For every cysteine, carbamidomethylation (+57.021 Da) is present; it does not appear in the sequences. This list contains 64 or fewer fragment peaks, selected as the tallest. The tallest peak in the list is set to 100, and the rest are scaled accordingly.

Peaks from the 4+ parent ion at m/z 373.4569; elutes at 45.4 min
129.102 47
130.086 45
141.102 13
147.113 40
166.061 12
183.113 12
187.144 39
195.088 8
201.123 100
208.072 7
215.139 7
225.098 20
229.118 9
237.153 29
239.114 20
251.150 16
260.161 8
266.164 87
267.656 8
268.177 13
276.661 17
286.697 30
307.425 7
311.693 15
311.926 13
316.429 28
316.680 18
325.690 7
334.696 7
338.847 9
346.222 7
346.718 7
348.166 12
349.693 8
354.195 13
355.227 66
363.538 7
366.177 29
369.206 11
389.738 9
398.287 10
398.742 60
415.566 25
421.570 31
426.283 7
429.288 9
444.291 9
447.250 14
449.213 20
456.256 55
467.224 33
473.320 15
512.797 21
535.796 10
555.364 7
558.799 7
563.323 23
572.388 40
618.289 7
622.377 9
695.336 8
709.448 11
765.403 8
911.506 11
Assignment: DLHTLDSHVRGIK, almost certain, 99%
Mods: none
Formula: C64H107N21O20
Mass error: -1.1 ppm
Cleavages seen: 9 of 12
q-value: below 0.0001
Measured neutral mass: 1489.798 Da
Identified fragments: 147.113 -> y1; 473.320 -> y4; 572.388 -> y5; 286.697 -> y5(2+); 709.448 -> y6; 355.227 -> y6(2+); 237.153 -> y6(3+); 398.742 -> y7(2+); 266.164 -> y7(3+); 911.506 -> y8; 456.256 -> y8(2+); 512.797 -> y9(2+); 563.323 -> y10(2+); 421.570 -> y11(3+); 316.429 -> y11(4+); 229.118 -> b2; 366.177 -> b3; 467.224 -> b4; 695.336 -> b6; 129.102 -> y1-H2O; 130.086 -> y1-NH3; 555.364 -> y5-NH3; 389.738 -> y7-H2O(2+); 447.250 -> y8-H2O(2+); 449.213 -> b4-H2O; 201.123 -> a2; 187.144 -> internal TL-CO; 215.139 -> internal TL; 225.098 -> internal SH; 239.114 -> internal HT; 251.150 -> internal LH; 426.283 -> internal VRGI; 316.680 -> y11(4+) M+1

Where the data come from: The enzyme used for digestion was trypsin. How were the spectra acquired? On Orbitrap Exploris 480, using HCD.